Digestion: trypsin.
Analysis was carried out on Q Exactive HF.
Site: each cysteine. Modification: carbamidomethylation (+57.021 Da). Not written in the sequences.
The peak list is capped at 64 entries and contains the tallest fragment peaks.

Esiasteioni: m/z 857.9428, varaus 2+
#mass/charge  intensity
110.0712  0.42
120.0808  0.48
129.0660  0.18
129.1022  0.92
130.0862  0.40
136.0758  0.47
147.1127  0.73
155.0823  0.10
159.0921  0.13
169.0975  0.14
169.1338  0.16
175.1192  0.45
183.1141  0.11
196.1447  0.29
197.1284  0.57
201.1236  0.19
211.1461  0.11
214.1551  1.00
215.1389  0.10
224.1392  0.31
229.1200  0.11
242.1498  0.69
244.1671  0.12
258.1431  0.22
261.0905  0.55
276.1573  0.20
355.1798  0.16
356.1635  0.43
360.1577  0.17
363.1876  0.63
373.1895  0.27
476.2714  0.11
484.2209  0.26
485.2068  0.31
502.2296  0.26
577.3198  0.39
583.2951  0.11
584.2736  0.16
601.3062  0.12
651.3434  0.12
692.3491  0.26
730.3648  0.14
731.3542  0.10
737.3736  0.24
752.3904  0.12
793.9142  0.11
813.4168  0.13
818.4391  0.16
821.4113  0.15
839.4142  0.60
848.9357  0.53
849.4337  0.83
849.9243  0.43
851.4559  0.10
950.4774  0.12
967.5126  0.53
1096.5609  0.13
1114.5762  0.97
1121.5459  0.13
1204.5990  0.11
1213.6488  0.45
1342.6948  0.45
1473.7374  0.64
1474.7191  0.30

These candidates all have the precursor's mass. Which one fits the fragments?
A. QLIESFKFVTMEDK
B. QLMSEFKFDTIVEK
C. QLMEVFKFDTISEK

C (QLMEVFKFDTISEK).

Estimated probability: 99%
Peak labels: 120.0808 imm(F) | 129.1022 y(1)-H2O | 130.0862 y(1)-NH3 | 147.1127 y(1) | 183.1141 internal-IS-H2O | 197.1284 internal-TI-H2O | 201.1236 internal-IS | 214.1551 a(2) | 215.1389 internal-TI | 224.1392 b(2)-H2O | 229.1200 internal-EV | 242.1498 b(2) | 258.1431 y(2)-H2O | 261.0905 internal-ME | 276.1573 y(2) | 355.1798 b(3)-H2O | 356.1635 b(3)-NH3 | 360.1577 internal-MEV | 363.1876 y(3) | 373.1895 b(3) | 476.2714 y(4) | 484.2209 b(4)-H2O | 485.2068 b(4)-NH3 | 502.2296 b(4) | 577.3198 y(5) | 583.2951 b(5)-H2O | 584.2736 b(5)-NH3 | 601.3062 b(5) | 692.3491 y(6) | 730.3648 b(6)-H2O | 731.3542 b(6)-NH3 | 737.3736 y(12)²⁺ | 793.9142 y(13)²⁺ | 821.4113 y(7)-H2O | 839.4142 y(7) | 848.9357 parent-H2O²⁺ | 849.4337 parent-NH3²⁺ | 950.4774 y(8)-NH3 | 967.5126 y(8) | 1096.5609 y(9)-H2O | 1114.5762 y(9) | 1121.5459 b(9)-NH3 | 1213.6488 y(10) | 1342.6948 y(11) | 1473.7374 y(12)